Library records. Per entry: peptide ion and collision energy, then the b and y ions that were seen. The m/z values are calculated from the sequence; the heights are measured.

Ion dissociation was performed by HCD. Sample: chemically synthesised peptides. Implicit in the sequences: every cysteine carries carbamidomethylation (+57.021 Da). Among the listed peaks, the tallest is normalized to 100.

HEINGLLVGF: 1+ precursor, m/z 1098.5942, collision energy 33
223.108 2 y2
267.109 100 b2
380.193 48 b3
494.236 23 b4
551.257 60 b5
664.341 90 b6
777.425 63 b7
876.494 23 b8
933.515 5 b9

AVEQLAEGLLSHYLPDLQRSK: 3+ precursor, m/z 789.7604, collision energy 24
147.113 1 y1
171.113 26 b2
300.155 9 b3
316.198 1 y5++
422.238 12 y7++
428.214 16 b4
478.780 4 y8++
518.305 1 y4
541.298 19 b5
560.311 1 y9++
612.335 7 b6
624.833 4 b12++
628.841 4 y10++
631.389 5 y5
672.357 7 y11++
706.364 3 b13++
728.899 9 y12++
741.378 5 b7
762.906 3 b14++
785.441 6 y13++
798.399 1 b8
813.952 38 y14++
843.468 28 y7
878.473 37 y15++
911.483 2 b9
913.992 100 y16++
956.552 3 y8
970.534 52 y17++
1024.567 1 b10
1034.563 30 y18++
1099.084 47 y19++
1119.616 2 y9
1343.707 1 y11
1411.722 2 b13
1524.806 2 b14

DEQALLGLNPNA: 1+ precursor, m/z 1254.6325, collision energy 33
204.098 6 y2
245.077 10 b2
301.151 82 y3
373.135 44 b3
415.194 23 y4
444.173 100 b4
528.278 4 y5
557.257 42 b5
670.341 19 b6
698.383 5 y7
727.362 41 b7
840.446 16 b8

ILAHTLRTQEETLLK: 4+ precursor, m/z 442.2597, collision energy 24
147.113 4 y1
227.175 3 b2
260.197 2 y2
474.329 3 y4
490.275 17 y12+++
513.954 38 y13+++
551.649 100 y14+++
559.314 2 y9++
582.330 2 b10++
615.856 3 y10++
646.852 1 b11++
666.380 12 y11++
697.375 4 b12++
734.910 3 y12++
753.917 1 b13++

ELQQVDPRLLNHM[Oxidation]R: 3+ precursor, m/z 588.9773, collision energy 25
243.134 3 b2
371.193 2 b3
499.251 2 b4
526.793 100 y8++
573.256 1 y4
584.306 16 y9++
598.320 1 b5
633.840 15 y10++
697.870 27 y11++
713.346 3 b6
761.899 16 y12++

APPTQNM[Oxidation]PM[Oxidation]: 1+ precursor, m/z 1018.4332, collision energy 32
169.097 18 b2
263.106 98 y2
266.150 12 b3
410.141 19 y3
495.256 34 b5
609.299 37 b6
756.334 100 b7
850.343 14 y7
947.396 38 y8

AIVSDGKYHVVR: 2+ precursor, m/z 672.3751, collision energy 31
175.119 43 y1
185.128 61 b2
274.187 10 y2
284.197 19 b3
373.256 7 y3
429.751 18 y7++
487.264 11 y8++
510.315 20 y4
530.780 65 y9++
580.315 100 y10++
636.857 13 y11++
673.378 37 y5
801.473 11 y6
834.436 5 b8
858.494 40 y7
973.521 22 y8
1060.553 82 y9
1159.622 47 y10

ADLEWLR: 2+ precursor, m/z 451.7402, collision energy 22
175.119 14 y1
187.071 40 b2
288.203 15 y2
300.155 20 b3
358.708 43 y5++
416.222 3 y6++
429.198 11 b4
474.282 100 y3
603.325 90 y4
615.277 3 b5
716.409 76 y5
728.361 1 b6
831.436 20 y6

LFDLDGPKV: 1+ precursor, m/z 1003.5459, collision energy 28
246.181 6 y2
261.160 3 b2
343.234 20 y3
376.187 11 b3
400.255 100 y4
515.282 22 y5
604.298 3 b5
628.366 28 y6
661.319 3 b6
743.393 16 y7
886.467 9 b8
890.462 6 y8

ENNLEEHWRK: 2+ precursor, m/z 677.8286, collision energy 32
147.113 7 y1
244.093 38 b2
303.214 26 y2
358.136 42 b3
378.201 3 y5++
442.722 6 y6++
471.220 9 b4
489.293 46 y3
499.264 16 y7++
556.286 29 y8++
600.262 5 b5
604.776 42 b9++
613.307 25 y9++
626.352 66 y4
729.305 2 b6
755.395 67 y5
884.437 100 y6
997.521 31 y7
1052.443 4 b8
1111.564 22 y8
1208.544 4 b9

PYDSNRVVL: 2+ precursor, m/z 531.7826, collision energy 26
132.102 13 y1
231.170 8 y2
261.123 22 b2
367.167 8 b6++
376.150 9 b3
416.701 34 b7++
466.235 79 b8++
600.383 6 y5
687.415 23 y6
802.442 100 y7
832.395 14 b7
931.463 10 b8
965.505 65 y8

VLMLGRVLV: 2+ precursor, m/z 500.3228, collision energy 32
118.086 2 y1
213.160 37 b2
231.170 2 y2
344.200 6 b3
394.247 2 y7++
543.361 34 y5
656.445 47 y6
670.407 9 b6
769.475 5 b7
787.486 100 y7
882.559 2 b8
900.570 13 y8